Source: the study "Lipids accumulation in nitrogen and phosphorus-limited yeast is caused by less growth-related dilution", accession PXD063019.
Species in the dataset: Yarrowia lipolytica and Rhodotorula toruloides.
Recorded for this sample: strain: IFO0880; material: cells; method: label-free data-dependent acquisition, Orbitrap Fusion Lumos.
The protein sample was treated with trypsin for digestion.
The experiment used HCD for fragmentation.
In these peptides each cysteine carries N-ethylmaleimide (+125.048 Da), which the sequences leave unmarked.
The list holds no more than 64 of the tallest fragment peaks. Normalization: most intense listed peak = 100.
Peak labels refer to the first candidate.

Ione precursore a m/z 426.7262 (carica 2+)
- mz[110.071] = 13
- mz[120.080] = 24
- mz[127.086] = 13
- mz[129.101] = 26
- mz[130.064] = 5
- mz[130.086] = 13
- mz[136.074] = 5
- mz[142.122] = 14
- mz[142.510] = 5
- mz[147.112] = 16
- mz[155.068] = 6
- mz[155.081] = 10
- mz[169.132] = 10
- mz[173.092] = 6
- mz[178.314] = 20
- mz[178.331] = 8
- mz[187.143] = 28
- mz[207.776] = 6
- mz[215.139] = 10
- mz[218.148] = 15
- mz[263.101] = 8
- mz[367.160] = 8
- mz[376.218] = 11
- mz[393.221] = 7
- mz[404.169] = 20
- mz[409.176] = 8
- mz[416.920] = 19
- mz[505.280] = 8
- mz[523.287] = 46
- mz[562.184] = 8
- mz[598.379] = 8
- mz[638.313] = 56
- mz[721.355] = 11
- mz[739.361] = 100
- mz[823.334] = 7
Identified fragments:
120.080  Imm-F
129.101  y1-H2O+
130.086  y1-NH3+
147.112  y1+
155.081  TA-H2O internal
173.092  TA internal
187.143  a2+
215.139  b2+
218.148  y2+
263.101  DF internal
376.218  y4+
505.280  y5-H2O+
523.287  y5+
638.313  y6+
721.355  y7-H2O+
739.361  y7+
Call: ITDFGTAK (99%)
Modifications: none
Chemical formula: C38H61N9O13
Monoisotopic mass: 851.4389 Da
Mass error: -1.2 ppm
Bonds covered: 6 of 7
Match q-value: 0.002
Measured neutral mass: 851.438 Da